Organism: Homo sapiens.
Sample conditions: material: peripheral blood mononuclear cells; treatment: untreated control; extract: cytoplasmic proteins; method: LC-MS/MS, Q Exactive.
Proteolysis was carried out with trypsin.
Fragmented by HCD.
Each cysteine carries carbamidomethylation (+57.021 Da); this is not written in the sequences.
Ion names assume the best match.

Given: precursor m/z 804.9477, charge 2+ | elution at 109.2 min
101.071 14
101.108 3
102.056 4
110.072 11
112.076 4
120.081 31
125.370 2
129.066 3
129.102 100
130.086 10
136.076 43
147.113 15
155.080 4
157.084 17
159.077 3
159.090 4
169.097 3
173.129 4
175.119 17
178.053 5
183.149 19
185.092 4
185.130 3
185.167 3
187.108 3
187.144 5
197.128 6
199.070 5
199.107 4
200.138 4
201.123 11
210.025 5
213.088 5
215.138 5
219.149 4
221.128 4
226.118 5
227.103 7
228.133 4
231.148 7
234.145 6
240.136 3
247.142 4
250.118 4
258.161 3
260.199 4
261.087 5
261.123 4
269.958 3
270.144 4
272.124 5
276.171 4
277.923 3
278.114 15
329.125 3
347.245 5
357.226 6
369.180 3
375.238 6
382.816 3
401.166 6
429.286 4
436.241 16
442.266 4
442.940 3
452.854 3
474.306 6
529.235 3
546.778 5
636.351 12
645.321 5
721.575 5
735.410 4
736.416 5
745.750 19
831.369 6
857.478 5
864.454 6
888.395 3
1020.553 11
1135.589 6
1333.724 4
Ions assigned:
- 147.113: y1+ +K
- 234.145: y2+ +S
- 436.241: y4+ +TT
- 636.351: y6+ +SI
- 864.454: y8+ +EV
- 1020.553: y10+ +GV
- 1135.589: y11+ +D
- 1333.724: y13+ +VV
- 276.171: b2+ +KF
- 375.238: b3+ +V
- 474.306: b4+ +V
- 129.102: y1-H2O+
- 130.086: y1-NH3+
- 258.161: b2-H2O+
- 357.226: b3-H2O+
- 101.108: a1+
- 347.245: a3+
- 272.124: internal VDG
- 401.166: internal DGVE
- 102.056: Imm-E
- 120.081: Imm-F
Suggested sequence: KFVVDGVEVSITTSK (very high, 99%)
Modifications: none; From protein: Serine/threonine-protein kinase 10 (STK10, O94804)